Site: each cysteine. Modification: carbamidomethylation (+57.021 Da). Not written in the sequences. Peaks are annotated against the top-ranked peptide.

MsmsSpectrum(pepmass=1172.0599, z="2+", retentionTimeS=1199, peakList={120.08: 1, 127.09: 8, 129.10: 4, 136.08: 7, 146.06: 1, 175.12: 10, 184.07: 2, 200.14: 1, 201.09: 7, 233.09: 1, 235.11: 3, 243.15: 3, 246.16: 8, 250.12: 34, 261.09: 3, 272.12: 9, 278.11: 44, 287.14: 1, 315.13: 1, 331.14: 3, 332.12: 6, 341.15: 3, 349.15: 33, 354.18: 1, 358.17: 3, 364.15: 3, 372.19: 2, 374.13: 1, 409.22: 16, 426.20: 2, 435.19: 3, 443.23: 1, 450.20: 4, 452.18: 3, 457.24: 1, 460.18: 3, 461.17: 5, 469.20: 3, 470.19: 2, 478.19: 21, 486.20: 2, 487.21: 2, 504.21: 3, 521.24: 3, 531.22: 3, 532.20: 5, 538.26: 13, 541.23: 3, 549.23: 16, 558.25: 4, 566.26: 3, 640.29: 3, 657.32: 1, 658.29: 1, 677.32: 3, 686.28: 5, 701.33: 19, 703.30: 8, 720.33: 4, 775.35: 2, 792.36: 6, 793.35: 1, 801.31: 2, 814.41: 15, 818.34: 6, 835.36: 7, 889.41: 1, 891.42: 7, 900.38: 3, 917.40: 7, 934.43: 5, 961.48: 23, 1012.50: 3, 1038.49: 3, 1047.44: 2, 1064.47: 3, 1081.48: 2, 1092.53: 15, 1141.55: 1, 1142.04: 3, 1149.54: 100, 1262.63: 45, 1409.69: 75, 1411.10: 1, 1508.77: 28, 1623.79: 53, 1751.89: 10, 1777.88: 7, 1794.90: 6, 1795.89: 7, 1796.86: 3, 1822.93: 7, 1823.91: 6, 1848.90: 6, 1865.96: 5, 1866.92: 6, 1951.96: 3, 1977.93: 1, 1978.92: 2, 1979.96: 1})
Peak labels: 175.12 [y(1) +R], 246.16 [y(2) +A], 409.22 [y(3) +Y], 538.26 [y(4) +E], 701.33 [y(5) +Y], 814.41 [y(6) +L], 961.48 [y(7) +F], 1092.53 [y(8) +M], 1149.54 [y(9) +G], 1262.63 [y(10) +L], 1409.69 [y(11) +F], 1508.77 [y(12) +V], 1623.79 [y(13) +D], 1794.90 [y(14) +K[+43.0058]], 278.11 [b(2) +NY], 349.15 [b(3) +A], 478.19 [b(4) +E], 549.23 [b(5) +A], 720.33 [b(6) +K[+43.0058]], 835.36 [b(7) +D], 934.43 [b(8) +V], 521.24 [y(4)-NH3], 1777.88 [y(14)-NH3], 1848.90 [y(15)-NH3], 261.09 [b(2)-NH3], 331.14 [b(3)-H2O], 332.12 [b(3)-NH3], 460.18 [b(4)-H2O], 461.17 [b(4)-NH3], 531.22 [b(5)-H2O], 532.20 [b(5)-NH3], 703.30 [b(6)-NH3], 818.34 [b(7)-NH3], 917.40 [b(8)-NH3], 1064.47 [b(9)-NH3], 250.12 [a(2)], 450.20 [a(4)], 201.09 [int(AE)], 235.11 [int(YA)], 243.15 [int(AK[+43.0058])], 272.12 [int(AEA)], 287.14 [int(K[+43.0058]D)], 354.18 [int(EAK[+43.0058]-H2O)], 358.17 [int(AK[+43.0058]D)], 364.15 [int(YAE)], 372.19 [int(EAK[+43.0058])], 435.19 [int(YAEA)], 443.23 [int(AEAK[+43.0058])], 457.24 [int(AK[+43.0058]DV)], 120.08 [F immonium], 136.08 [Y immonium], 1795.89 [y(14) 13C]
Best hit: NYAEAK[+43.0058]DVFLGMFLYEYAR (prob. 99%)
Modified residues: carbamylation on K6 | Calculated monoisotopic mass: 2342.1042 Da | Error: +0.5 ppm | Backbone bonds with an ion: 17 of 18 | Protein's organism: Homo sapiens | Residues whose order the peaks leave open: N1-Y2

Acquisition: Source species: Homo sapiens. Cleaved with trypsin. Fragmented using HCD.